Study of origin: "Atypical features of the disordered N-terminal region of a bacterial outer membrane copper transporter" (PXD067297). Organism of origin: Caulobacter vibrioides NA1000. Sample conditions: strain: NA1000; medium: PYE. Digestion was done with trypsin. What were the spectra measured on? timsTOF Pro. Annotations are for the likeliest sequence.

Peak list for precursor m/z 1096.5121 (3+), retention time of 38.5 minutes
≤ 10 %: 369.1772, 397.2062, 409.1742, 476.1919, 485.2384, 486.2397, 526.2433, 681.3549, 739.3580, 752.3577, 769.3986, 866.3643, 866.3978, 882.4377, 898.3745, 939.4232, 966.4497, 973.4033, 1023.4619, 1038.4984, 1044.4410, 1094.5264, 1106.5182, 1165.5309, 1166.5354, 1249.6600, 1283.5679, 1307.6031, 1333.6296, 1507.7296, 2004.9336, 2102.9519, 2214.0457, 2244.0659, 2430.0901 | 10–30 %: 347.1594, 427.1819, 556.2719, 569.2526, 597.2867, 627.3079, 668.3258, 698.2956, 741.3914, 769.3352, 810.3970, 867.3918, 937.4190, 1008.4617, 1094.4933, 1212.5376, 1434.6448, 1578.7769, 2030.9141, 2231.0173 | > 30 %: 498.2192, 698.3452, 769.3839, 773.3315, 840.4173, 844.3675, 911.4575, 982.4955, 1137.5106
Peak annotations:
* 347.1594 = y4
* 476.1919 = y5
* 773.3315 = y8
* 844.3675 = y9
* 973.4033 = y10
* 1044.4410 = y11
* 1212.5376 = y13
* 1283.5679 = y14
* 485.2384 = b6
* 556.2719 = b7
* 627.3079 = b8
* 698.3452 = b9
* 769.3839 = b10
* 840.4173 = b11
* 911.4575 = b12
* 982.4955 = b13
* 1249.6600 = b16
* 1507.7296 = b18
* 1578.7769 = b19
* 2004.9336 = b23
* 2244.0659 = b26
* 2430.0901 = y26-H2O
* 741.3914 = a10
* 369.1772 = internal-EAPA
* 397.2062 = internal-PAVE
* 427.1819 = internal-EEAP
* 498.2192 = internal-PAEEA
* 569.2526 = internal-PAEEAA
* 597.2867 = internal-PAVEEA
Match: AAAAEAAAAAAAAPAVEEAPAEEAPAAEAPAEEAAEG
Conf.: secure
PTMs: none
Bond coverage: 19 of 36
Source protein: Small ribosomal subunit protein bS16 (rpsP, B8GVS9)
Location: 129-165
Protein's organism: Caulobacter vibrioides
Neutral mass: 3286.514 Da
Residues whose order the peaks leave open: A1-A6, P14-V16, P20-E23, P25-A26, P30-E32, A34-G37